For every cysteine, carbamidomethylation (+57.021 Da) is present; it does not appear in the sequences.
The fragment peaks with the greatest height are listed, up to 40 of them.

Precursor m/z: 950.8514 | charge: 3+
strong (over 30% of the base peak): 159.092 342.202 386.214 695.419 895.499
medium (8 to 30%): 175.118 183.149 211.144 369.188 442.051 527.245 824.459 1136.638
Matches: {"LLDLYGTPSNIDIWLGAIAEPLVPGGR": 0.90}
PTMs: none | Chemical formula: C132H208N32O38 | Error: -0.1 ppm | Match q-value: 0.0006 | Protein match: Lactoperoxidase (Lpo, A0ABK0KX43) | Taxon: Rattus norvegicus | Precursor neutral mass: 2849.532 Da
Assignments: 175.118: y1 | 386.214: y4 | 695.419: y7 | 824.459: y8 | 895.499: y9 | 1136.638: y12 | 342.202: b3 | 369.188: y4-NH3 | 183.149: internal PL-CO | 211.144: internal PL | 527.245: internal PSNID | 159.092: imm W

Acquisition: Species: Rattus norvegicus. Sample conditions: method: nanoLC-MS/MS, data-dependent acquisition, label-free. The protease here was trypsin.